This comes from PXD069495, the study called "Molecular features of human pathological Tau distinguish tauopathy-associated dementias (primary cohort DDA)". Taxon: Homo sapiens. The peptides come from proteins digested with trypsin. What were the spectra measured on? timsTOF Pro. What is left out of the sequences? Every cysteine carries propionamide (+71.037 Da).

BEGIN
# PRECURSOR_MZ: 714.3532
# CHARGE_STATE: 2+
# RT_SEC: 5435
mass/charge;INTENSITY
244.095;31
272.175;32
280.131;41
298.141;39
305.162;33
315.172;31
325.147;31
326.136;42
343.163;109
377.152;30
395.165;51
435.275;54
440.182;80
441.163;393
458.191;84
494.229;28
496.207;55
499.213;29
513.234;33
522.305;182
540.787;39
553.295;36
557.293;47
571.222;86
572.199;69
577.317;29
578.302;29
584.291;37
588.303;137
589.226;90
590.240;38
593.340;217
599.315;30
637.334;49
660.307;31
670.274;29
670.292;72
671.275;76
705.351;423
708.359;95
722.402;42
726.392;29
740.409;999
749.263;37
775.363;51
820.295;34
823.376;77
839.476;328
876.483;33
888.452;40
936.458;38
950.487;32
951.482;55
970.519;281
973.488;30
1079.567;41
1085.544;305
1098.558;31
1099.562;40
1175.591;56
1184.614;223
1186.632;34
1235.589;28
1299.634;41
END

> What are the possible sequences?
QDVDMVFASFIR - confident, 99%

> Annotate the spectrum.
244.095: b2, 315.172: a3, 325.147: b3-H2O, 326.136: b3-NH3, 343.163: b3, 435.275: y3, 440.182: b4-H2O, 441.163: b4-NH3, 458.191: b4, 522.305: y4, 571.222: b5-H2O, 572.199: b5-NH3, 584.291: y10-NH3 2+, 589.226: b5, 593.340: y5, 670.292: b6-H2O, 671.275: b6-NH3, 705.351: p-H2O 2+, 722.402: y6-H2O, 740.409: y6, 839.476: y7, 970.519: y8, 1085.544: y9, 1184.614: y10, 1235.589: b11-H2O, 1299.634: y11

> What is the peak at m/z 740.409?
That peak, m/z 740.409, is y6: the last 6 residues (FASFIR), charge 1+.

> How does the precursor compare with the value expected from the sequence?
Theoretical m/z = 714.3530, thus error = +0.3 ppm.